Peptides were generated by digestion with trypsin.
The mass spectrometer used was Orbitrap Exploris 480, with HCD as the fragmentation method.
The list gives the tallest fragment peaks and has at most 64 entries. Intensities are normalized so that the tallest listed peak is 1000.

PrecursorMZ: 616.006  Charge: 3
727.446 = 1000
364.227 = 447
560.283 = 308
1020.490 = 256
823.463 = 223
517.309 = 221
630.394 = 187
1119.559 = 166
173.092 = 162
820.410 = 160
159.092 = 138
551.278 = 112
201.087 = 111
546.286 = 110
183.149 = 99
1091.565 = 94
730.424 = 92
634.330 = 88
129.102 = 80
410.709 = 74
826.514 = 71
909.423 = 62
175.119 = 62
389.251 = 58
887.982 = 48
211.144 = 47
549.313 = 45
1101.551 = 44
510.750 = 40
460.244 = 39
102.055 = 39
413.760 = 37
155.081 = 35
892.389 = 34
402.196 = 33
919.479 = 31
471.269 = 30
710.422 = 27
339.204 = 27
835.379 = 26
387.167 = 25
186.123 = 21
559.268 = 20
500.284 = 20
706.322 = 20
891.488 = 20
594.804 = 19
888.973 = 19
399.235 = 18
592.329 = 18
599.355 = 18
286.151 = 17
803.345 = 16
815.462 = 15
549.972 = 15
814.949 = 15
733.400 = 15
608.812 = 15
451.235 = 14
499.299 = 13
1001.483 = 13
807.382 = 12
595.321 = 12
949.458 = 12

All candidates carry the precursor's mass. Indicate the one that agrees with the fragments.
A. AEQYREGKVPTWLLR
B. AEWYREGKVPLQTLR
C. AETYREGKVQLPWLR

Candidate B. Matching the b and y ions to the spectrum gives 4 for A, 20 for B and 4 for C.

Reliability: firm
Peaks accounted for: 102.055 (Imm-E), 159.092 (Imm-W), 173.092 (a(2)), 175.119 (y(1)), 183.149 (int. PL-CO), 186.123 (y(3)-H2O 2+), 201.087 (b(2)), 211.144 (int. PL), 286.151 (int. RE), 339.204 (int. PLQ), 364.227 (y(6) 2+), 387.167 (b(3)), 389.251 (y(3)), 413.760 (y(7) 2+), 471.269 (int. REGK), 499.299 (y(4)-H2O), 500.284 (y(4)-NH3), 510.750 (b(8) 2+), 517.309 (y(4)), 549.313 (y(13) 3+), 551.278 (b(9)-H2O 2+), 560.283 (b(9) 2+), 592.329 (y(14) 3+), 608.812 (b(10) 2+), 630.394 (y(5)), 710.422 (y(6)-NH3), 727.446 (y(6)), 730.424 (y(12) 2+), 807.382 (a(6)), 814.949 (y(13)-NH3 2+), 823.463 (y(13) 2+), 826.514 (y(7)), 835.379 (b(6)), 887.982 (y(14) 2+), 892.389 (b(7)), 1020.490 (b(8)), 1091.565 (a(9)), 1101.551 (b(9)-H2O), 1119.559 (b(9))